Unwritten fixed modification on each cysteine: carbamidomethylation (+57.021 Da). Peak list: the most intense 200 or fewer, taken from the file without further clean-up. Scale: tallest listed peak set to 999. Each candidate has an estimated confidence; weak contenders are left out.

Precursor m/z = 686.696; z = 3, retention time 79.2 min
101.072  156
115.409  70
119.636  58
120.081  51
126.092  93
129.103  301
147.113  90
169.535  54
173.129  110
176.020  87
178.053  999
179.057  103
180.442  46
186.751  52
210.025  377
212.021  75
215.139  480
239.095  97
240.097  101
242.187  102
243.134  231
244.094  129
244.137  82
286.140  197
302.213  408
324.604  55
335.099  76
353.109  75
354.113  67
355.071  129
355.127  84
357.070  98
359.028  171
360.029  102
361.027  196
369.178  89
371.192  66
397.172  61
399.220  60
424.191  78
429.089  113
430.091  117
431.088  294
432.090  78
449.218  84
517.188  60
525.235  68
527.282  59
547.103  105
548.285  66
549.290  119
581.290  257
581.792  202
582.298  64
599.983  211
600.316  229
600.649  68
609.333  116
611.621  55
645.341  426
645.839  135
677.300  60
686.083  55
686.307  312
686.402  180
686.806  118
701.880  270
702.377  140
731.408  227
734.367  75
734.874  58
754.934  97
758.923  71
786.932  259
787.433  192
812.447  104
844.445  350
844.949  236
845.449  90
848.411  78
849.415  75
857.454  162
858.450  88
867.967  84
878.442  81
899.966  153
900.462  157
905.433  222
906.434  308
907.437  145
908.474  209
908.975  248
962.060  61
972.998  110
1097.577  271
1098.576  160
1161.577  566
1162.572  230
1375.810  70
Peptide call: LEQDGIIKPWM[Oxidation]GGEISLR
Probability correct: 99%
Also possible: none
Intensity explained: 44%
Cleavages seen: 9 of 17
Protein match: Bifunctional ligase/repressor BirA (birA, P06709)
Location: 300-317
Taxon: Escherichia coli
Termini: one end was not made by the enzyme
Order taken from the database: G5-I6, P9-W10, G12-R18
Labelled peaks:
101.072 → immonium Q
215.139 → a2
243.134 → b2
244.094 → internal-GGE
244.137 → b2 M+1
286.140 → internal-DGI
371.192 → b3
525.235 → b5-H2O
549.290 → y10-CH4SO++
581.290 → y10++
581.792 → y10++ M+1
582.298 → y10++ M+2
645.341 → y11++
645.839 → y11++ M+1
701.880 → y12++
702.377 → y12++ M+1
731.408 → y7
754.934 → y14-CH4SO++
786.932 → y14++
787.433 → y14++ M+1
812.447 → y15-CH4SO++
844.445 → y15++
844.949 → y15++ M+1
845.449 → y15++ M+2
878.442 → y8
899.966 → y16-NH3++
900.462 → y16-NH3++ M+1
908.474 → y16++
908.975 → y16++ M+1
972.998 → y17++
1097.577 → y10-CH4SO
1098.576 → y10-CH4SO M+1
1161.577 → y10
1162.572 → y10 M+1

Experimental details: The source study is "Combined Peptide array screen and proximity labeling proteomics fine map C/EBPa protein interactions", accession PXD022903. Origin (species): Homo sapiens. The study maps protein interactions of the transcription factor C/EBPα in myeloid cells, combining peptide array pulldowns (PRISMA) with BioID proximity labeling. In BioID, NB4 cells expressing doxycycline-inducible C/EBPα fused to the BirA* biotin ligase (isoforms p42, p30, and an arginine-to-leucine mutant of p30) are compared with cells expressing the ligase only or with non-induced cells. Sample conditions: strain: NB4; material: cells; extract: neutravidin pulldown of biotinylated proteins; method: BioID, label-free DDA, Q Exactive HF-X. The proteins were cleaved with trypsin. For these spectra the fragmentation method was HCD.